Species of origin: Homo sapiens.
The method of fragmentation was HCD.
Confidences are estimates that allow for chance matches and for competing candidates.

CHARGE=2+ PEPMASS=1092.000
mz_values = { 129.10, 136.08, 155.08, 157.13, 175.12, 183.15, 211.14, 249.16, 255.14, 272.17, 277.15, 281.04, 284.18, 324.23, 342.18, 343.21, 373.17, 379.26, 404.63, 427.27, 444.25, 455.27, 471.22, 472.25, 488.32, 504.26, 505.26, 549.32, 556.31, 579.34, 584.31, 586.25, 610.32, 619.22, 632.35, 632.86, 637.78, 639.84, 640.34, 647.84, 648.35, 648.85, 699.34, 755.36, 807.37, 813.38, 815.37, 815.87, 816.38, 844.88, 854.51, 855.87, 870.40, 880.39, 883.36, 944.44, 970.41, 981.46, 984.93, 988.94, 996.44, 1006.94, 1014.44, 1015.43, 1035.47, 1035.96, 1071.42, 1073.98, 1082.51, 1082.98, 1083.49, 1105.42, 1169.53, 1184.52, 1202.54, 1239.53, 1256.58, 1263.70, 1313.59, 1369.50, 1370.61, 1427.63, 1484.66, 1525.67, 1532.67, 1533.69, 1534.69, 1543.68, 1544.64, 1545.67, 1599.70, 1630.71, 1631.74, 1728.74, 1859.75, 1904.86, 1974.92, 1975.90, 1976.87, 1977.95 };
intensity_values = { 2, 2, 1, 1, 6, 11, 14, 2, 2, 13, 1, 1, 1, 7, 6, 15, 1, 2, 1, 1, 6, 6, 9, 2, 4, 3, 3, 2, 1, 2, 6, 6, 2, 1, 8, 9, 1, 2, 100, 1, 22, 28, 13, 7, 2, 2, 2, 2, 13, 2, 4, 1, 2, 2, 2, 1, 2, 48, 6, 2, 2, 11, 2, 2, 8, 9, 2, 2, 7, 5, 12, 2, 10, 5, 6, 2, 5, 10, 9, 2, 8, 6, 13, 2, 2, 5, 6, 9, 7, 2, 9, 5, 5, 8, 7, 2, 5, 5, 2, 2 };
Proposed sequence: IPIMEDGGGGSSTPEDPAEAPR (confidence 99%)
PTMs: none
Molecular formula: C90H143N25O36S
Matched intensity: 64%
Bonds covered: 19 of 21
Measured neutral mass: 2181.985 Da
Order not shown by the fragments: P14-E15, P17-A18
Assignments: 175.12 y1; 183.15 a2; 211.14 b2; 255.14 y2-NH3; 272.17 y2; 324.23 b3; 342.18 int. PIM; 343.21 y3; 373.17 int. SSTP; 427.27 a4; 455.27 b4; 471.22 int. PIME; 472.25 y4; 556.31 a5; 584.31 b5; 586.25 int. PIMED; 640.34 y6; 699.34 b6; 755.36 y7; 813.38 b8; 855.87 y18-H2O^2; 870.40 b9; 981.46 y9; 996.44 b11-H2O; 1014.44 b11; 1035.47 y21^2; 1082.51 y10; 1082.98 precursor-H2O^2; 1083.49 precursor-NH3^2; 1169.53 y11; 1184.52 b13-H2O; 1202.54 b13; 1239.53 y12-NH3; 1256.58 y12; 1313.59 y13; 1370.61 y14; 1427.63 y15; 1484.66 y16; 1525.67 b16-H2O; 1543.68 b16; 1599.70 y17; 1728.74 y18; 1859.75 y19